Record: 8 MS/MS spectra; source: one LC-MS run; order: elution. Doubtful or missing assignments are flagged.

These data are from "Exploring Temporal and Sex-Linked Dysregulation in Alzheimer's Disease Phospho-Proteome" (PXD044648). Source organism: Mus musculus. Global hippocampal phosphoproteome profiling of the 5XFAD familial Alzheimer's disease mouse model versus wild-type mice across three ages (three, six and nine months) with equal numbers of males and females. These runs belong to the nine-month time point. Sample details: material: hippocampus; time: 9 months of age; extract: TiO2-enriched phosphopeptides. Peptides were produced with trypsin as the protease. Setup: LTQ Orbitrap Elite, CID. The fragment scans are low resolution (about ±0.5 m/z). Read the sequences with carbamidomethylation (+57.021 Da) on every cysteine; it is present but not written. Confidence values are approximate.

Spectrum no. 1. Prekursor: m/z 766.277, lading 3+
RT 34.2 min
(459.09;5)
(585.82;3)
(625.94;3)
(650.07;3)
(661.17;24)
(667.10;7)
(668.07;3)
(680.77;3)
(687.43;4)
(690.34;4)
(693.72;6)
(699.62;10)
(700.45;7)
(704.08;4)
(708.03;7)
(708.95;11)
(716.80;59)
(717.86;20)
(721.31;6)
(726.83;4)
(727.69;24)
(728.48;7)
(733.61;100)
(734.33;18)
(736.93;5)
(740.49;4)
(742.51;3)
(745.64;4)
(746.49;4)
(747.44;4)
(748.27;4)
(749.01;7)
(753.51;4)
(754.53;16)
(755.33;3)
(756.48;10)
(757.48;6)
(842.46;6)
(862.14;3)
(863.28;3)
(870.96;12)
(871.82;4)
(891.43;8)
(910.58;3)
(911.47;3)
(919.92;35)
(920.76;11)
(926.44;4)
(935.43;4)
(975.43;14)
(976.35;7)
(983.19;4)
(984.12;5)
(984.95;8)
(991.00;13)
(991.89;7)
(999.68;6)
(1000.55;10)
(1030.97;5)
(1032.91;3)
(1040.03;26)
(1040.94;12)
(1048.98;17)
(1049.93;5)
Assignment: AEEEGGS[Phospho]EEEGSDRS[Phospho]PQESK
Confidence in the match: 35%
Close rivals: AEEEGGSEEEGS[Phospho]DRS[Phospho]PQESK (prob. 25%); AEEEGGS[Phospho]EEEGSDRSPQES[Phospho]K (prob. 15%); AEEEGGSEEEGS[Phospho]DRSPQES[Phospho]K (prob. 10%)
Source protein: Neurofilament medium polypeptide (Nefm, P08553); Taxon: Mus musculus
Fragment matches for the first candidate:
| m/z | ion |
|---|---|
| 459.09 | b4 |
| 699.62 | y18+++ |
| 733.61 | prec-H3PO4+++ |
| 870.96 | y16-H3PO4++ |
| 891.43 | y15++ |
| 919.92 | y16++ |
| 975.43 | y17-H2O++ |
| 1040.03 | y18-H2O++ |
| 1048.98 | y18++ |

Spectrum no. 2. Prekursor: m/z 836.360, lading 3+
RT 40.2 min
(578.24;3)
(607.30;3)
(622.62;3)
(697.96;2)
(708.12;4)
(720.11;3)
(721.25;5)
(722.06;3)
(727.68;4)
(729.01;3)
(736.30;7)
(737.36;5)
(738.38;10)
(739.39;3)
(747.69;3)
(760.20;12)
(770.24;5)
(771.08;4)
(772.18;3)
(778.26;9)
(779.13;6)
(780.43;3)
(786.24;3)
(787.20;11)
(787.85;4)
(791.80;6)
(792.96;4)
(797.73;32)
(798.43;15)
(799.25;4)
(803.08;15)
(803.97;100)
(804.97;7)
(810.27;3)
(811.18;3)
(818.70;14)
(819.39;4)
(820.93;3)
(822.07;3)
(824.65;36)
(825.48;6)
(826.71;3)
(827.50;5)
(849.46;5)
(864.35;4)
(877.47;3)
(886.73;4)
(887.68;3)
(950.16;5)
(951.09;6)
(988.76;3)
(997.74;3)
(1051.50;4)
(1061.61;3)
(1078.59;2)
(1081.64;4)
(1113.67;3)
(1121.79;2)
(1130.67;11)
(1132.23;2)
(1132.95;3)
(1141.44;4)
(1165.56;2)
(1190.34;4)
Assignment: KNDGVKESSES[Phospho]TNTTIEDEDTK
Confidence in the match: 35%
Close rivals: KNDGVKESS[Phospho]ESTNTTIEDEDTK (prob. 35%); KNDGVKES[Phospho]SESTNTTIEDEDTK (prob. 20%); KNDGVKESSEST[Phospho]NTTIEDEDTK (prob. 10%)
Source protein: Calcium/calmodulin-dependent protein kinase type II subunit alpha (Camk2a, P11798); Taxon: Mus musculus
Fragment matches for the first candidate:
| m/z | ion |
|---|---|
| 607.30 | y5 |
| 736.30 | y6 |
| 803.97 | prec-H3PO4+++ |
| 849.46 | y7 |
| 1051.50 | y9 |
| 1081.64 | b20-H3PO4++ |
| 1130.67 | b20++ |
| 1132.23 | b21-H3PO4++ |
| 1165.56 | y10 |

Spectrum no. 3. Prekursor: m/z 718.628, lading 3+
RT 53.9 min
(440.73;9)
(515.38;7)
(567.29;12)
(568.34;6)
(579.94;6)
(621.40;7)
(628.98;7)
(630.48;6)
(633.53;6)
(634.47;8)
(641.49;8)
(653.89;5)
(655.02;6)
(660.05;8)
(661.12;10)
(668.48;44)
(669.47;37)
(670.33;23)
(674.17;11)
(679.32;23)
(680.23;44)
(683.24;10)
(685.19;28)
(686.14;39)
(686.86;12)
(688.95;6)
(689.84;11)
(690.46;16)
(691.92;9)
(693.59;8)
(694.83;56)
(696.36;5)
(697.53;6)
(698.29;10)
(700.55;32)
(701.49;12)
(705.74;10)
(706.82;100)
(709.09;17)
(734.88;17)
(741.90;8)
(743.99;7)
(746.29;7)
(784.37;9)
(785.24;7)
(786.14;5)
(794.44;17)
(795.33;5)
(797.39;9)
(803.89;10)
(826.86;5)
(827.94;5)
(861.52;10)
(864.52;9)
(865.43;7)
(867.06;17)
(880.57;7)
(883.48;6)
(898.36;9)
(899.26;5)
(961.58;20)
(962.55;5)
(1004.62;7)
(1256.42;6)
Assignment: LTS[Phospho]IGSDEDEETETYQEK
Confidence in the match: 50%
Close rivals: LTSIGS[Phospho]DEDEETETYQEK (prob. 20%); LT[Phospho]SIGSDEDEETETYQEK (prob. 20%)
Fragment matches for the first candidate:
| m/z | ion |
|---|---|
| 515.38 | b10-H3PO4++ |
| 567.29 | y4 |
| 568.34 | y4 M+1 |
| 579.94 | b11-H3PO4++ |
| 628.98 | b11++ |
| 630.48 | b12-H3PO4++ |
| 668.48 | y5 |
| 679.32 | b12++ |
| 686.14 | prec-H3PO4+++ |
| 691.92 | y11-H2O++ |
| 694.83 | b13-H3PO4++ |
| 700.55 | y11++ |
| 734.88 | b13-H2O++ |
| 743.99 | b13++ |
| 794.44 | b14++ |
| 797.39 | y6 |
| 826.86 | b15-H3PO4++ |
| 867.06 | b15-H2O++ |
| 883.48 | b8 |
| 898.36 | y7 |
| 899.26 | y7 M+1 |
| 961.58 | y16-H2O++ |
| 1004.62 | b17++ |
| 1256.42 | b11 |

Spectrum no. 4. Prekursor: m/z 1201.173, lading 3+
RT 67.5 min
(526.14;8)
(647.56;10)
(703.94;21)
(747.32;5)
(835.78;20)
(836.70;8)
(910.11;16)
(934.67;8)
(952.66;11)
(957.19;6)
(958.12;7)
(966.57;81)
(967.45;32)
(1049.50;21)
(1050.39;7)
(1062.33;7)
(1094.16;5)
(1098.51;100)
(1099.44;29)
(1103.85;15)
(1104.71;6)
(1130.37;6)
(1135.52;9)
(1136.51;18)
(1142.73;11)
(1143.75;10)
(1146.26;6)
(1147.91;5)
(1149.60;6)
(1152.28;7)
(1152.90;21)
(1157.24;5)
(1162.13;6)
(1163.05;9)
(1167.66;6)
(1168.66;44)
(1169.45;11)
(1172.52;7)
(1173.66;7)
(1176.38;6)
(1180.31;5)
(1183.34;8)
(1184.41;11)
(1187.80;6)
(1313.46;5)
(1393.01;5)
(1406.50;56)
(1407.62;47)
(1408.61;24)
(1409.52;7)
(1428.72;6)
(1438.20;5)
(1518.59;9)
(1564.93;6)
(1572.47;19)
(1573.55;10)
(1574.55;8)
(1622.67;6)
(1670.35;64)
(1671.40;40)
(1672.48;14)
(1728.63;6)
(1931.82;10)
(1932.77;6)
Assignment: M[Oxidation]LPHAPGVQM[Oxidation]QAIPEDAIPEES[Phospho]GDEDEEDPDK
Confidence in the match: 90%
Close rivals: none
Source protein: Histone deacetylase 1 (Hdac1, O09106); Taxon: Mus musculus
Fragment matches:
| m/z | ion |
|---|---|
| 647.56 | b12++ |
| 703.94 | b13++ |
| 835.78 | y14++ |
| 910.11 | b17++ |
| 966.57 | b18++ |
| 1098.51 | y19++ |
| 1130.37 | y10-H2O |
| 1135.52 | b21-NH3++ or b21-H2O++ |
| 1152.28 | y31+++ |
| 1168.66 | prec-H3PO4+++ |
| 1313.46 | b24++ |
| 1406.50 | b13 |
| 1407.62 | b13 M+1 |
| 1518.59 | y27++ |
| 1564.93 | b28++ |
| 1572.47 | y14-H3PO4 |
| 1670.35 | y14 |
| 1931.82 | b18 |
| 1932.77 | b18 M+1 |

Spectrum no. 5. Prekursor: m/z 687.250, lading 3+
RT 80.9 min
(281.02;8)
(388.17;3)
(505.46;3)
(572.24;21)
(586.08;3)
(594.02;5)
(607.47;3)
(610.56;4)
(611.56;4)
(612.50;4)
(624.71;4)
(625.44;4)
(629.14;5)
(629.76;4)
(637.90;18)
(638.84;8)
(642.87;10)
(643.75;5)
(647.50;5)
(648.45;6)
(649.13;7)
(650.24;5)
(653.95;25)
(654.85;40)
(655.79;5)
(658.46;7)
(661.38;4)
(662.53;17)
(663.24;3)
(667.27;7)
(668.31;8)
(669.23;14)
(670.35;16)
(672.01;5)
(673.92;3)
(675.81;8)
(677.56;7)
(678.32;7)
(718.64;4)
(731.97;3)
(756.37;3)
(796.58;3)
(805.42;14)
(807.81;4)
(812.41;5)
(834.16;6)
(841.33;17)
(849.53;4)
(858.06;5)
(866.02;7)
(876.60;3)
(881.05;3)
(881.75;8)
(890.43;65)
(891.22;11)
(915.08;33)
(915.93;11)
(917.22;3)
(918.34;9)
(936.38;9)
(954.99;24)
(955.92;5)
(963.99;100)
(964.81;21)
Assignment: KEES[Phospho]EESEDDM[Oxidation]GFGLFD
Confidence in the match: 75%
Close rivals: KEESEES[Phospho]EDDM[Oxidation]GFGLFD (prob. 25%)
Source protein: Large ribosomal subunit protein P1 (Rplp1, P47955); Taxon: Mus musculus
Fragment matches for the first candidate:
| m/z | ion |
|---|---|
| 281.02 | y2 |
| 572.24 | b9++ |
| 629.76 | b10++ |
| 654.85 | prec-H3PO4+++ |
| 756.37 | b13-H3PO4++ |
| 805.42 | b13++ |
| 812.41 | b6 |
| 841.33 | b15-H3PO4++ |
| 890.43 | b15++ |
| 915.08 | b16-H3PO4++ |
| 954.99 | b16-H2O++ |
| 963.99 | b16++ |

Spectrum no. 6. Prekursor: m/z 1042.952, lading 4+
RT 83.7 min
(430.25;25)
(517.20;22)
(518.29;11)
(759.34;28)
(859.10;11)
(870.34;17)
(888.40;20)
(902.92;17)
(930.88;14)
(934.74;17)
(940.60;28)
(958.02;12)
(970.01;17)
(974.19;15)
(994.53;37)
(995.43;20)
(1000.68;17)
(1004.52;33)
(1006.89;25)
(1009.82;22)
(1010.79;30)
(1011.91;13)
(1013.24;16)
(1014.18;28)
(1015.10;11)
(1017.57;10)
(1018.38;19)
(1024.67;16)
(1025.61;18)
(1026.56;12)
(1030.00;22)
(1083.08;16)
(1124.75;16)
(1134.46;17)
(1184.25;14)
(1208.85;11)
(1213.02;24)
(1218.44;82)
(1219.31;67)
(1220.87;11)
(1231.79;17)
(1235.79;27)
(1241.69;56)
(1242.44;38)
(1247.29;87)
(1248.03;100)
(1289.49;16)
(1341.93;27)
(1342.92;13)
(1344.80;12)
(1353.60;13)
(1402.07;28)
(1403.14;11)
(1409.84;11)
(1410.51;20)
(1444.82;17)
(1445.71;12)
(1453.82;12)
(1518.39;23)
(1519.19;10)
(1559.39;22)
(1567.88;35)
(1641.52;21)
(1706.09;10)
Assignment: QQQQQQQQQQQEQQHSS[Phospho]FEDELSEVFENQSPDAK
Confidence in the match: 45%
Close rivals: QQQQQQQQQQQEQQHS[Phospho]SFEDELSEVFENQSPDAK (prob. 30%); QQQQQQQQQQQEQQHSSFEDELS[Phospho]EVFENQSPDAK (prob. 15%)
Source protein: Chromogranin-A (Chga, P26339); Taxon: Mus musculus
Fragment matches for the first candidate:
| m/z | ion |
|---|---|
| 430.25 | y4 |
| 517.20 | y5 |
| 759.34 | y7 |
| 870.34 | y8-H2O |
| 888.40 | y8 |
| 1025.61 | b8 |
| 1026.56 | b8 M+1 |
| 1134.46 | y10 |
| 1231.79 | b19++ |
| 1289.49 | b20++ |
| 1353.60 | b21++ |
| 1410.51 | b22++ |
| 1444.82 | y24++ or b23-H2O++ |
| 1453.82 | b23++ |
| 1518.39 | b24++ |
| 1567.88 | b25++ |
| 1641.52 | b26++ |
| 1706.09 | b27++ |

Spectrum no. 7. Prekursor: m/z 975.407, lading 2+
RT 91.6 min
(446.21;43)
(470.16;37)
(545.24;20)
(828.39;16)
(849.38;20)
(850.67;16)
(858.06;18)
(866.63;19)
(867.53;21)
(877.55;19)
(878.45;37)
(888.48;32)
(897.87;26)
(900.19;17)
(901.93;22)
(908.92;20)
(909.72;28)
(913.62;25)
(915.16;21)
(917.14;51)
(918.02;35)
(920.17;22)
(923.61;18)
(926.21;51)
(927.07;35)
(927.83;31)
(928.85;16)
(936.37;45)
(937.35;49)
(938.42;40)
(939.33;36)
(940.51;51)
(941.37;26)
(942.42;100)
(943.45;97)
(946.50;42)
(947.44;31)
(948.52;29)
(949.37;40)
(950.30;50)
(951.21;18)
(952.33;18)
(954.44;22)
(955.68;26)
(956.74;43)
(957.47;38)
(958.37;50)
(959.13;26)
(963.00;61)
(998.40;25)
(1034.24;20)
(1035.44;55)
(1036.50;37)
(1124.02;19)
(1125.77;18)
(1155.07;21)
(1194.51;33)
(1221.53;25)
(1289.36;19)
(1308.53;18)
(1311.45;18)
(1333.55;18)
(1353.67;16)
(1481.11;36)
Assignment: ESS[Phospho]EESGEFDDLVSALR
Confidence in the match: 55%
Close rivals: ES[Phospho]SEESGEFDDLVSALR (prob. 25%); ESSEES[Phospho]GEFDDLVSALR (prob. 10%)
Source protein: Disheveled-associated activator of morphogenesis 1 (Daam1, Q8BPM0); Taxon: Mus musculus
Fragment matches for the first candidate:
| m/z | ion |
|---|---|
| 446.21 | y4 |
| 545.24 | y5 |
| 867.53 | y15++ |
| 888.48 | y8 |
| 915.16 | b8 |
| 926.21 | prec-H3PO4++ |
| 1035.44 | y9 |
| 1036.50 | y9 M+1 |
| 1194.51 | b11-H3PO4 |
| 1221.53 | y11 |
| 1308.53 | y12 |

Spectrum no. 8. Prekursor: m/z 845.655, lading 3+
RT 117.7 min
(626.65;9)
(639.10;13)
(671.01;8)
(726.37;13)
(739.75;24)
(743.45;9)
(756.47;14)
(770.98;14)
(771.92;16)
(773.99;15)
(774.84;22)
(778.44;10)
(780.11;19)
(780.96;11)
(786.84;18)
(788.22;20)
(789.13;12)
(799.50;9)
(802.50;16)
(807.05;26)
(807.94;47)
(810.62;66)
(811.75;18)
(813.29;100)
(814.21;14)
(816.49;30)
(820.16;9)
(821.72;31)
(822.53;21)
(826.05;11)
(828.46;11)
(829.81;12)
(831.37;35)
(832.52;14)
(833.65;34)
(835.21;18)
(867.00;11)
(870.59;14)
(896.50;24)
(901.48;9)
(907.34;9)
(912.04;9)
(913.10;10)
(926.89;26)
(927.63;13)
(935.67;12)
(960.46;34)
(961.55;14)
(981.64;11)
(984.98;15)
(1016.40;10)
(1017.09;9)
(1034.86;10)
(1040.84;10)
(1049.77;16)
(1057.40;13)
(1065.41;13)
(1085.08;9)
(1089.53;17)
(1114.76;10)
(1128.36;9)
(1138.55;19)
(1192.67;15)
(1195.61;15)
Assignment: DNLTLWTS[Phospho]DSAGEECDAAEGAEN
Confidence in the match: 20%
Close rivals: DNLTLWTSDS[Phospho]AGEECDAAEGAEN (prob. 20%); DNLTLWT[Phospho]SDSAGEECDAAEGAEN (prob. 20%)
Fragment matches for the first candidate:
| m/z | ion |
|---|---|
| 743.45 | b6 |
| 813.29 | prec-H3PO4+++ |
| 831.37 | b15-H3PO4++ |
| 1065.41 | y10 |